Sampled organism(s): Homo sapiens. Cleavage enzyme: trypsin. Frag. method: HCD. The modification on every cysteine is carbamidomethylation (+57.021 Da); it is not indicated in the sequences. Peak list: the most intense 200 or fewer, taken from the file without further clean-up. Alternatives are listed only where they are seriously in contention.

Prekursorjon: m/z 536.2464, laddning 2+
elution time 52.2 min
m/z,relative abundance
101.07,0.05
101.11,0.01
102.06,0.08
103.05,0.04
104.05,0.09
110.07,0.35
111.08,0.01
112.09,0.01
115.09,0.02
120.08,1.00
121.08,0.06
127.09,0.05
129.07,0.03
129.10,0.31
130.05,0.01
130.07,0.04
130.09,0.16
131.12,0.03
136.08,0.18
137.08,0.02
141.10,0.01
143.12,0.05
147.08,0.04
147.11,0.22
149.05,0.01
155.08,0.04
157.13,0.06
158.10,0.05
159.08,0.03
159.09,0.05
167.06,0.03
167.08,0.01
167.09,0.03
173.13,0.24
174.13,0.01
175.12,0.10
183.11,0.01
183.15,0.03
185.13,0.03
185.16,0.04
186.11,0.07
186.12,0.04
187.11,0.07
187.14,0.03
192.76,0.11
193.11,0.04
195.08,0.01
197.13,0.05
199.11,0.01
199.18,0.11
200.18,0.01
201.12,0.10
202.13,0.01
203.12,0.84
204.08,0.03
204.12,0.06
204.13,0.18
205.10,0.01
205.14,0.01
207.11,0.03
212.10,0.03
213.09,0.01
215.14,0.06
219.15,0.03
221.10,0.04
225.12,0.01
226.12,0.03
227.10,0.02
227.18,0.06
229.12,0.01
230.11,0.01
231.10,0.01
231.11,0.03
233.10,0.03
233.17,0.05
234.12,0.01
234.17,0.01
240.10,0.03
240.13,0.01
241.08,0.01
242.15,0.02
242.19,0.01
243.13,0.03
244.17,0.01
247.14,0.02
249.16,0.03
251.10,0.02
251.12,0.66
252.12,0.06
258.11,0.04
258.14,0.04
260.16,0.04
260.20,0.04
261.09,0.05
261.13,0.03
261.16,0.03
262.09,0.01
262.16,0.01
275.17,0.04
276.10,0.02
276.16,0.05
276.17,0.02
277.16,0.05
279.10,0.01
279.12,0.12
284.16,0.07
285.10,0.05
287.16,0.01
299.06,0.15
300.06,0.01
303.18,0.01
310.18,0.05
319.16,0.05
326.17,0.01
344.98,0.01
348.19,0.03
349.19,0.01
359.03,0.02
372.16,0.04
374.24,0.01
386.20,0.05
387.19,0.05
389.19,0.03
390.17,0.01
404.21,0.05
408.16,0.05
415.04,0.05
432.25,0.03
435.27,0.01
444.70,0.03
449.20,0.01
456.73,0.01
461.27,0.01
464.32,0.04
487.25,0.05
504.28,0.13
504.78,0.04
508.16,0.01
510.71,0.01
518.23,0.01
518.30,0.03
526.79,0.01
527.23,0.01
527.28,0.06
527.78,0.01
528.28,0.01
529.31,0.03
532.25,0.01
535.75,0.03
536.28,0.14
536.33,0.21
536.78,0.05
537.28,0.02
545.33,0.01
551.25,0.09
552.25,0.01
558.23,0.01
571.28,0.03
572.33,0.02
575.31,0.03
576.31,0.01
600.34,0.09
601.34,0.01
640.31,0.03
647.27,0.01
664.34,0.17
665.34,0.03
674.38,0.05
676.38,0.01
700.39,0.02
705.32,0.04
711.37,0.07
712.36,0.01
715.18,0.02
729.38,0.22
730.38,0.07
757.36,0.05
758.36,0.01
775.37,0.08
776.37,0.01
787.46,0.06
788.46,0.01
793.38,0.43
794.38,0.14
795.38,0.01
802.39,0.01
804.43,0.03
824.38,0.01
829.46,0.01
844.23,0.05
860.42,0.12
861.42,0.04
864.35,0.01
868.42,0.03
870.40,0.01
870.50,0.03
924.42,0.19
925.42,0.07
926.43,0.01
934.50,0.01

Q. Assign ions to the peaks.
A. 101.07 imm(Q), 101.11 imm(K), 102.06 imm(E), 104.05 imm(M), 120.08 imm(F), 121.08 imm(F) isotope, 129.10 y1-H2O, 130.09 y1-NH3, 147.11 y1, 251.12 a2, 252.12 a2 isotope, 258.14 y2-H2O, 276.16 y2, 279.12 b2, 372.16 internal ELM(ox)-H2O, 386.20 y3-H2O, 387.19 y3-NH3, 389.19 internal LM(ox)Q, 390.17 internal ELM(ox), 404.21 y3, 408.16 b3, 487.25 y4-CH4SO, 518.23 internal ELM(ox)Q, 551.25 y4, 552.25 y4 isotope, 600.34 y5-CH4SO, 601.34 y5-CH4SO isotope, 664.34 y5, 665.34 y5 isotope, 729.38 y6-CH4SO, 730.38 y6-CH4SO isotope, 775.37 y6-H2O, 776.37 y6-H2O isotope, 793.38 y6, 794.38 y6 isotope, 795.38 y6 2nd isotope, 860.42 y7-CH4SO, 861.42 y7-CH4SO isotope, 924.42 y7, 925.42 y7 isotope, 926.43 y7 2nd isotope

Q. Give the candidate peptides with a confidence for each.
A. FMELM(ox)QEK, 99%